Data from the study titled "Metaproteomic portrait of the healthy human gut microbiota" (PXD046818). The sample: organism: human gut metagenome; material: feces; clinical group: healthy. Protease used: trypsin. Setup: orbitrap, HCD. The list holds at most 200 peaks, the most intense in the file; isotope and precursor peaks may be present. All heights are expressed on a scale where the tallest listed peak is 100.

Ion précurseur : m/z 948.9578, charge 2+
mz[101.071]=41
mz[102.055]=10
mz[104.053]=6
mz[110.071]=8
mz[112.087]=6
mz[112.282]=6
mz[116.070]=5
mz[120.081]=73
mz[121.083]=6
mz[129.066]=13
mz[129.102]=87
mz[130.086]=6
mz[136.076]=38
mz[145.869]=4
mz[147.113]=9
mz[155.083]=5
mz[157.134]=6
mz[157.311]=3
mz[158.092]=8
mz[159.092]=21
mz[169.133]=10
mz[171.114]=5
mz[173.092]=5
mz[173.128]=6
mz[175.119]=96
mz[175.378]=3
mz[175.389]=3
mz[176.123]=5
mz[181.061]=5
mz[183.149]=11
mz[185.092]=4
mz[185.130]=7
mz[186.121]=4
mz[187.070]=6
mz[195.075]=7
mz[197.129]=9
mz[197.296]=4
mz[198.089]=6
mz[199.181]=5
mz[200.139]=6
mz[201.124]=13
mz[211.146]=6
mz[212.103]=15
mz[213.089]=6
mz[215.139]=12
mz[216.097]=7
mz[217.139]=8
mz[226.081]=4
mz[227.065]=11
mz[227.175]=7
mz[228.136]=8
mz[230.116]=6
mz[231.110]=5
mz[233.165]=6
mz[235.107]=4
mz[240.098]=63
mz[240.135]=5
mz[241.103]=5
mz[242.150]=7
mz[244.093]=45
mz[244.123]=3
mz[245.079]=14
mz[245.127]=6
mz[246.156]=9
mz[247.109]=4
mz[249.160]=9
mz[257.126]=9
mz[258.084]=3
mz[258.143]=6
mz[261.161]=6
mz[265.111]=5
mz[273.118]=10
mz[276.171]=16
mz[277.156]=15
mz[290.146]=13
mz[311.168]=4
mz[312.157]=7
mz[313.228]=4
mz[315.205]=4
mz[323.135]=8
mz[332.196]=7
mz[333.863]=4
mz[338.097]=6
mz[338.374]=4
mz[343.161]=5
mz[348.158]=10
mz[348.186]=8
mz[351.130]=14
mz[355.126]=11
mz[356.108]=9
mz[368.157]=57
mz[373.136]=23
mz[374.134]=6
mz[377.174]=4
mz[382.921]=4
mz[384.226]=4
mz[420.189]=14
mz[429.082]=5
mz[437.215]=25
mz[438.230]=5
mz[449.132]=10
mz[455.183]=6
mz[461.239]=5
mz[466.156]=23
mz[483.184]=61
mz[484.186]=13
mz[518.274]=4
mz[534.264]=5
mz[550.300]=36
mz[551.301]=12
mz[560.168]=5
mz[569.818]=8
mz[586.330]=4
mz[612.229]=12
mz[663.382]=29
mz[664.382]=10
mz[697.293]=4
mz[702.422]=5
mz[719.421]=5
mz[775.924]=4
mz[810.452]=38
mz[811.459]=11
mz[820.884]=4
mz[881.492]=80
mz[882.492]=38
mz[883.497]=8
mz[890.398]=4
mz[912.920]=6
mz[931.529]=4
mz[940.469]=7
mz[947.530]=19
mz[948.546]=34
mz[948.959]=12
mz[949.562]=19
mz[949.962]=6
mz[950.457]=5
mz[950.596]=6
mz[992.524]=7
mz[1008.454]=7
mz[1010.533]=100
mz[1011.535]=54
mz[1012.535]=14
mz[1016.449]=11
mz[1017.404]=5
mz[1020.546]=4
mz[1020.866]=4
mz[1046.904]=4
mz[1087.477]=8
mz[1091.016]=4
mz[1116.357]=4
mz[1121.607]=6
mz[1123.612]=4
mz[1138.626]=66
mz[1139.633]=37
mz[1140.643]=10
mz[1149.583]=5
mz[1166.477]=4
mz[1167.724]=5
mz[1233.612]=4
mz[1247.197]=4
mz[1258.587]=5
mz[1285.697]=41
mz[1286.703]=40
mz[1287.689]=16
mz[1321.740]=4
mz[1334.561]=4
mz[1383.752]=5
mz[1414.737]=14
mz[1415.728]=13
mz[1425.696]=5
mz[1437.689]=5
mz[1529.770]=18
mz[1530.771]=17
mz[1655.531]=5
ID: [Gln->pyro-Glu]-QQQDEFKEAFLLFDR - 99%
Cleavages seen: 13 of 14
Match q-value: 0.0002
Peaks accounted for: imm. Q 101.071, imm. E 102.055, imm. R-NH3 112.087, imm. F 120.081, imm. F iso1 121.083, y(1)-NH3 158.092, y(1) 175.119, y(1) iso1 176.123, internal LL-CO 199.181, a(2) 212.103, internal QD-CO 216.097, internal DE-H2O 227.065, internal LL 227.175, internal FL-CO 233.165, b(2) 240.098, b(2) iso1 241.103, internal QD 244.093, internal DE 245.079, internal QQ 257.126, internal FL 261.161, y(2)-NH3 273.118, internal FK 276.171, y(2) 290.146, internal AFL 332.196, internal EAF 348.158, b(3)-NH3 351.130, internal QDE-H2O 355.126, b(3) 368.157, internal QDE 373.136, y(3)-NH3 420.189, y(3) 437.215, internal EAFL 461.239, b(4)-NH3 466.156, b(4) 483.184, b(4) iso1 484.186, y(4) 550.300, y(4) iso1 551.301, y(9)²⁺ 569.818, b(5) 612.229, y(5) 663.382, y(5) iso1 664.382, y(6) 810.452, y(6) iso1 811.459, y(7) 881.492, y(7) iso1 882.492, y(7) iso2 883.497, prec²⁺ 948.959, y(8)-H2O 992.524, y(8) 1010.533, y(8) iso1 1011.535, y(8) iso2 1012.535, b(9) 1087.477, y(9)-NH3 1121.607, y(9) 1138.626, y(9) iso1 1139.633, y(9) iso2 1140.643, y(10) 1285.697, y(10) iso1 1286.703, y(11) 1414.737, y(11) iso1 1415.728, y(12) 1529.770, y(12) iso1 1530.771